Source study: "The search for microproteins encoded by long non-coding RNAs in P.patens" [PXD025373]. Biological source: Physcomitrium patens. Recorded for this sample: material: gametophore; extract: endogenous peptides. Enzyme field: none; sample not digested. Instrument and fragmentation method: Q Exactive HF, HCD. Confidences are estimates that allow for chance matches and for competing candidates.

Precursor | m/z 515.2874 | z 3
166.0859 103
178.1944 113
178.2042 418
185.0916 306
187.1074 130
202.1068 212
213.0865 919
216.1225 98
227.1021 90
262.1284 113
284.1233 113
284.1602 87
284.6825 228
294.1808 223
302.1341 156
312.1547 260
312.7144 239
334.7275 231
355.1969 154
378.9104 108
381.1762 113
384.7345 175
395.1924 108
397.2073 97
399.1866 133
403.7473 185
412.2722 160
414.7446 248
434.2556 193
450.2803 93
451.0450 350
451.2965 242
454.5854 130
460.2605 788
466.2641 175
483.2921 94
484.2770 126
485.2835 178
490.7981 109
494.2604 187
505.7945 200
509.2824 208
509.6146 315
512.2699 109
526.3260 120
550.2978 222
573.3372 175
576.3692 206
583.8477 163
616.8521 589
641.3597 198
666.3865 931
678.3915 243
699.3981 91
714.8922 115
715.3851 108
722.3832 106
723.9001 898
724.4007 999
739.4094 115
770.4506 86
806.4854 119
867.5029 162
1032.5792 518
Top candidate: PDVSLPEKKAGQKF
Assignment confidence: secure
Monoisotopic mass: 1542.8406 Da | Mass error: -0.1 ppm | Bonds covered: 10 of 13 | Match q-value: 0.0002 | Protein match: Uncharacterized protein (LOC112272658, A0A2K1IX92) | Organism: Physcomitrium patens | Neutral mass: 1542.840 Da | Order taken from the database: P6-E7, A10-Q12
Assigned peaks: y1 (166.0859); a2 (185.0916); internal VS (187.1074); b2 (213.0865); internal PE (227.1021); internal DVS-H2O (284.1233); a3 (284.1602); y2 (294.1808); internal DVS (302.1341); b3 (312.1547); internal PEK (355.1969); b4-H2O (381.1762); b4 (399.1866); y7 2+ (403.7473); internal PEKK (483.2921); a5 (484.2770); b5-H2O (494.2604); parent-H2O 3+ (509.2824); parent-NH3 3+ (509.6146); b5 (512.2699); y5 (550.2978); y10 2+ (573.3372); y11 2+ (616.8521); y12 2+ (666.3865); y6 (678.3915); y13-H2O 2+ (714.8922); y13-NH3 2+ (715.3851); y13 2+ (723.9001); y13 2+ iso1 (724.4007); y7 (806.4854); y9 (1032.5792)